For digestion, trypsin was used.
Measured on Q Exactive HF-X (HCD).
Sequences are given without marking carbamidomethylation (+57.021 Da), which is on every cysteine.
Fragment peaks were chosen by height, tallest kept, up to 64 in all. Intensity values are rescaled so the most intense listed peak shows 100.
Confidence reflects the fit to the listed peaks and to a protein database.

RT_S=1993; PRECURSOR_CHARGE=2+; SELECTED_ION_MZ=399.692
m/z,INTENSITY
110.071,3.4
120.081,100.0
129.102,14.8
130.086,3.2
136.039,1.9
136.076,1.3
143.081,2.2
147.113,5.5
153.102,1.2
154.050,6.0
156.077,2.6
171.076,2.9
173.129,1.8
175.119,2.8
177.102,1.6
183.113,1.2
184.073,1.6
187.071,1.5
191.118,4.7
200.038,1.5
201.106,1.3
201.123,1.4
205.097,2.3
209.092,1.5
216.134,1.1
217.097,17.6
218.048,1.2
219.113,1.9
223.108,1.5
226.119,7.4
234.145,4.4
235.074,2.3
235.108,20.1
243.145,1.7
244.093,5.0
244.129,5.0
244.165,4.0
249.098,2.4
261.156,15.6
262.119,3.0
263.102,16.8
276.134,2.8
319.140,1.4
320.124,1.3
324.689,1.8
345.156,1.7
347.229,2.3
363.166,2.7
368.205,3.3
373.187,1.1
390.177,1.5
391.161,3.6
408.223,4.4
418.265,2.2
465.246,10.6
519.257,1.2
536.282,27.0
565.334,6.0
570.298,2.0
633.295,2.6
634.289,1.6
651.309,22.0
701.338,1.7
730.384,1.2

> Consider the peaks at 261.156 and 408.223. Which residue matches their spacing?
It works out to 147.067, which fits phenylalanine (F) (residue mass 147.068).

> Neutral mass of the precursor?
Multiplying (m/z − 1.00728) by 2 gives a neutral mass of 797.369 Da.

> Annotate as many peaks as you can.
{"147.113": "y1", "261.156": "y2", "408.223": "y3", "465.246": "y4", "536.282": "y5", "651.309": "y6", "263.102": "b2", "391.161": "b4", "129.102": "y1-H2O", "130.086": "y1-NH3", "243.145": "y2-H2O", "244.129": "y2-NH3", "519.257": "y5-NH3", "633.295": "y6-H2O", "634.289": "y6-NH3", "235.108": "a2", "363.166": "a4", "177.102": "GF-CO internal", "187.071": "DA internal", "205.097": "GF internal", "244.093": "DAG internal", "262.119": "FN internal", "276.134": "AGF internal", "319.140": "GFN internal", "390.177": "AGFN internal", "120.081": "imm(F)"}

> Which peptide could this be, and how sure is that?
  FDAGFNK (confidence 99%)

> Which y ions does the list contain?
y1, y2, y3, y4, y5 and y6.